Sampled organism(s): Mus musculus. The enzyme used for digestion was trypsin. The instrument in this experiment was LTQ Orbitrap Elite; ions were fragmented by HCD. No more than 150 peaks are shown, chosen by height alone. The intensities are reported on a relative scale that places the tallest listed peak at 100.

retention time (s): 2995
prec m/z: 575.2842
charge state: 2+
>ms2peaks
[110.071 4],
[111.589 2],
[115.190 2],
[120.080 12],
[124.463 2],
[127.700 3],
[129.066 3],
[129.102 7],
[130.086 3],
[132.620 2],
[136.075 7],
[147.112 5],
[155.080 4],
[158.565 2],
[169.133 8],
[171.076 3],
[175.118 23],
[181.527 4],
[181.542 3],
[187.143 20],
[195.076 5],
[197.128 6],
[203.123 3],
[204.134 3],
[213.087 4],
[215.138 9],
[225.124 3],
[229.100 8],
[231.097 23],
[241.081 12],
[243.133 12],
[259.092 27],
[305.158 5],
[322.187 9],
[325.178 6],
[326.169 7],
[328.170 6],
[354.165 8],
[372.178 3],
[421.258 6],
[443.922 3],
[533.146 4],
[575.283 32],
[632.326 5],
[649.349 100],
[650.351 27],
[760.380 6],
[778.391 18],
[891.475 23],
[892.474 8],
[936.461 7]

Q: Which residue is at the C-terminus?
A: Arginine, written R.

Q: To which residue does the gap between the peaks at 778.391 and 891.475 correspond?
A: Peak-to-peak difference 113.084; matches leucine or isoleucine (L/I), residue mass 113.084.

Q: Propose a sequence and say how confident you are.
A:
- EELEPMVFR: 0.99

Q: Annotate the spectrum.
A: 120.08 (immonium F); 175.12 (y1); 215.14 (internal EL-CO); 225.12 (internal EL-H2O); 229.10 (internal PM); 231.10 (a2); 241.08 (b2-H2O); 243.13 (internal EL); 259.09 (b2); 305.16 (y2-NH3); 322.19 (y2); 325.18 (y5²⁺); 328.17 (internal PMV); 354.17 (b3-H2O); 372.18 (b3); 421.26 (y3); 575.28 (precursor²⁺); 632.33 (y5-NH3); 649.35 (y5); 650.35 (y5 13C); 760.38 (y6-H2O); 778.39 (y6); 891.48 (y7); 892.47 (y7 13C)

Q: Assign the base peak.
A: You are looking at y5 at m/z 649.349, which corresponds to the last 5 residues (PMVFR), charge 1+.

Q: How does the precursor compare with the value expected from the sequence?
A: Expected m/z 575.2841; deviation +0.2 ppm.